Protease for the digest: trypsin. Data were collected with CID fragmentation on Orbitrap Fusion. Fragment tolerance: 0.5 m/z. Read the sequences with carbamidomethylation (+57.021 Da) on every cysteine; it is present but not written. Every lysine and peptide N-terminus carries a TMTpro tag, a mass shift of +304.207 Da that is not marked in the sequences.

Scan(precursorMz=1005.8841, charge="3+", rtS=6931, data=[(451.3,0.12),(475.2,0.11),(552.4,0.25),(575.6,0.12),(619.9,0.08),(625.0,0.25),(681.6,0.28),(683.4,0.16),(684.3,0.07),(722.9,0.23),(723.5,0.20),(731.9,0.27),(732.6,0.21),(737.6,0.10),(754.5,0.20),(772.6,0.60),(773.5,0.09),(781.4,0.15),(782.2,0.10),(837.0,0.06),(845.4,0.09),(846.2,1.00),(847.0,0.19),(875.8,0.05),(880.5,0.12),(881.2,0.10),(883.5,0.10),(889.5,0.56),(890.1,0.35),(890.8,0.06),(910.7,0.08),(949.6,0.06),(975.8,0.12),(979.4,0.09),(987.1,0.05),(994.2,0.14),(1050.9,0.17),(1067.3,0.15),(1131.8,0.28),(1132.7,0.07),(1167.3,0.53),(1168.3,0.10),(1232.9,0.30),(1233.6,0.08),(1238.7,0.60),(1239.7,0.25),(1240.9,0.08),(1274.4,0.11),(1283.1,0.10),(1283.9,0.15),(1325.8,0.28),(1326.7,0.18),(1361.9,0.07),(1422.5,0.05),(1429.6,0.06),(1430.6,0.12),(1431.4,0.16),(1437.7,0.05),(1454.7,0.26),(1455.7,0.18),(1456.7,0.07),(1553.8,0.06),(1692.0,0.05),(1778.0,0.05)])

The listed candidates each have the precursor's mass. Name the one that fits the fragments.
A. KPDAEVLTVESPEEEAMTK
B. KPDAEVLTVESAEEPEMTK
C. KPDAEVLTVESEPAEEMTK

A. Count the b and y ions that match: 27 for A, 23 for B and 23 for C.

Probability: 99%
Peak labels: 451.3 [y1+], 475.2 [b3++], 552.4 [y2+], 575.6 [b5++], 619.9 [y8++], 625.0 [b6++], 681.6 [b7++], 683.4 [y3+], 684.3 [y3+ isotope], 731.9 [b8++], 737.6 [b1+], 754.5 [y4+], 772.6 [b9-H2O++], 781.4 [b9++], 837.0 [b10-H2O++], 846.2 [b10++], 880.5 [b11-H2O++], 883.5 [y5+], 889.5 [b11++], 949.6 [b3+], 1067.3 [b14++], 1131.8 [b15++], 1167.3 [b16++], 1232.9 [b17++], 1238.7 [y8+], 1239.7 [y8+ isotope], 1274.4 [b18-H2O++], 1283.1 [b18++], 1325.8 [y9+], 1326.7 [y9+ isotope], 1361.9 [b7+], 1437.7 [y10-NH3+], 1454.7 [y10+], 1455.7 [y10+ isotope], 1553.8 [y11+], 1778.0 [b11+]